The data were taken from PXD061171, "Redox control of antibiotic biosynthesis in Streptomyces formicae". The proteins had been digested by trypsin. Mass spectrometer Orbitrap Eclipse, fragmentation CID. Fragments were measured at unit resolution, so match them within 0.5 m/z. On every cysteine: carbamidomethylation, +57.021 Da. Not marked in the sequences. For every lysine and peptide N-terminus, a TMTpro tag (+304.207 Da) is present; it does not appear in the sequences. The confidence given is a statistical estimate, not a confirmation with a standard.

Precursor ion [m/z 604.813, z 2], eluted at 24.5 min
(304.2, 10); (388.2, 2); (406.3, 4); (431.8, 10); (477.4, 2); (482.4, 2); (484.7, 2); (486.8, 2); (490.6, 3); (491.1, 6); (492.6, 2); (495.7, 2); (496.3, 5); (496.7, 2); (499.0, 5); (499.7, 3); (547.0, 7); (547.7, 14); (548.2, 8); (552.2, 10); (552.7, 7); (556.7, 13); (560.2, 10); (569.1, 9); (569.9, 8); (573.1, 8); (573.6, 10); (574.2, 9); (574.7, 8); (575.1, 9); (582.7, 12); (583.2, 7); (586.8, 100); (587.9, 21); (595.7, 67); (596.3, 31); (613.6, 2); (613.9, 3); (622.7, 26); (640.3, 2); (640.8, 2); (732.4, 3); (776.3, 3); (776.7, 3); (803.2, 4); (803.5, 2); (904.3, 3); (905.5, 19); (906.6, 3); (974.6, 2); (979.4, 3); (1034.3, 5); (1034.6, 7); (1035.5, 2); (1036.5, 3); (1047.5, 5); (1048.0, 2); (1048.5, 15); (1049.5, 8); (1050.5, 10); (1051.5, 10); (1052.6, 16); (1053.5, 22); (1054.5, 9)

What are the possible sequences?
TAGGGQEER
Estimated probability: 0.99
Alternatives: none in contention

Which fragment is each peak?
y2 (304.2), b1 (406.3), b2 (477.4), precursor-H2O++ (595.7), y7 (732.4), b6 (776.3), y8 (803.5), b7 (905.5), b7 isotope (906.6), b8 (1034.6), b8 isotope (1035.5)

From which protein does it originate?
Penicillin amidase family protein (KY5_0496c, A0A291Q1Z8), residues 326 to 334.

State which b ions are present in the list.
b1, b2, b6, b7 and b8.